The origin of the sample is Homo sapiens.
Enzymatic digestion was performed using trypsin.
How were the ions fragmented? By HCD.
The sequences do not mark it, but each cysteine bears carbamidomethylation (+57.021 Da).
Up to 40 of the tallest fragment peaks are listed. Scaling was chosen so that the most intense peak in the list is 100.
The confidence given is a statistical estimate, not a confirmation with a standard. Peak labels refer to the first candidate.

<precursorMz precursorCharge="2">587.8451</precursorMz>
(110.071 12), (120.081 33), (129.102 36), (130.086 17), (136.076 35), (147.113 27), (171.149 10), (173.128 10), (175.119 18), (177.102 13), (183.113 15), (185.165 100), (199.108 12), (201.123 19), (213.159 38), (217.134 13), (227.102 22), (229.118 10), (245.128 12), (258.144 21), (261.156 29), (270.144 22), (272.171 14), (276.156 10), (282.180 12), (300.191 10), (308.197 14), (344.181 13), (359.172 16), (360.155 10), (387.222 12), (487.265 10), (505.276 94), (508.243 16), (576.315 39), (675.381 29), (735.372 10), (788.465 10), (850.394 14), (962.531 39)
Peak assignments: 120.081: immonium F, 129.102: y1-H2O, 130.086: y1-NH3, 147.113: y1, 173.128: internal-LS-CO, 183.113: internal-LS-H2O, 185.165: a2, 201.123: internal-LS, 213.159: b2, 217.134: internal-PF-CO, 245.128: internal-PF, 261.156: y2, 282.180: b3-H2O, 300.191: b3, 359.172: internal-PFN, 387.222: b4, 487.265: y4-H2O, 505.276: y4, 576.315: y5, 675.381: y6, 788.465: y7, 962.531: y9
Peptide call: VLSSLVAPFNK
Chance of being right: 99%
Mods: none
Elemental formula: C55H91N13O15
Error: -0.1 ppm
Intensity explained: 69%
Protein's organism: Homo sapiens
Order taken from the database: V1-L2, P8-F9